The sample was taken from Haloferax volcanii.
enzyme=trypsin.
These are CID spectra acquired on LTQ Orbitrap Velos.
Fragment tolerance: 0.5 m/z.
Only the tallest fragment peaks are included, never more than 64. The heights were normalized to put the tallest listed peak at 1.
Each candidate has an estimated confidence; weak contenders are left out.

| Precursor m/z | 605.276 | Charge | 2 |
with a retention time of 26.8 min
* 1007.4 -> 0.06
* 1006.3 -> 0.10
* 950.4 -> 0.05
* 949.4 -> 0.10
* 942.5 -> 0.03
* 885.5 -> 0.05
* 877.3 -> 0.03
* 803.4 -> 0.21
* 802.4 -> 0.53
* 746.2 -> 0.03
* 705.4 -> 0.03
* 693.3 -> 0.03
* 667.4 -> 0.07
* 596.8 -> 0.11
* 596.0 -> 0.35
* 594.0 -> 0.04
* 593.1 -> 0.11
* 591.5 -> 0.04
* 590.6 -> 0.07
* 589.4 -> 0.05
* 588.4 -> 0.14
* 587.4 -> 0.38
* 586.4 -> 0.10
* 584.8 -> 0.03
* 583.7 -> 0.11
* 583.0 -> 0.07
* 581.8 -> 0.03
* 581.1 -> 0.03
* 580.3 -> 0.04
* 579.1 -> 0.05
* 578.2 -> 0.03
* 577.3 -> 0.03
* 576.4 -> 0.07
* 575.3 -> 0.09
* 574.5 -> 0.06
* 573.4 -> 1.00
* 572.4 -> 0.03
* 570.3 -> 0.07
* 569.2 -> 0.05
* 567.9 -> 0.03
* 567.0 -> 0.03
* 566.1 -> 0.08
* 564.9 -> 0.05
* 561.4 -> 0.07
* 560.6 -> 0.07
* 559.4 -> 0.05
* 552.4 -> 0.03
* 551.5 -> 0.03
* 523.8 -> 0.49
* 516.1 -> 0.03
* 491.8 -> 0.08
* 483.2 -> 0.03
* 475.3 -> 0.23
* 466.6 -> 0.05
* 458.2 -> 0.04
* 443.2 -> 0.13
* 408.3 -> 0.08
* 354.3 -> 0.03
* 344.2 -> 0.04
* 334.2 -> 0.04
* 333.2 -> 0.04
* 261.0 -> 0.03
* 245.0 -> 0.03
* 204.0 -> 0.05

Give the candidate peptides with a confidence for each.
YPM(ox)PEGSVEGK
Certainty: 99%

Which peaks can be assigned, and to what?
802.4 y8 | 523.8 y10²⁺ | 596.0 precursor-H2O²⁺ | 475.3 y9²⁺ | 803.4 y8 isotope | 949.4 y9 | 1006.3 b9 | 408.3 b3 | 1007.4 b9 isotope | 559.4 y6-NH3 | 950.4 y9 isotope | 333.2 y3 | 705.4 y7 | 877.3 b8 | 261.0 b2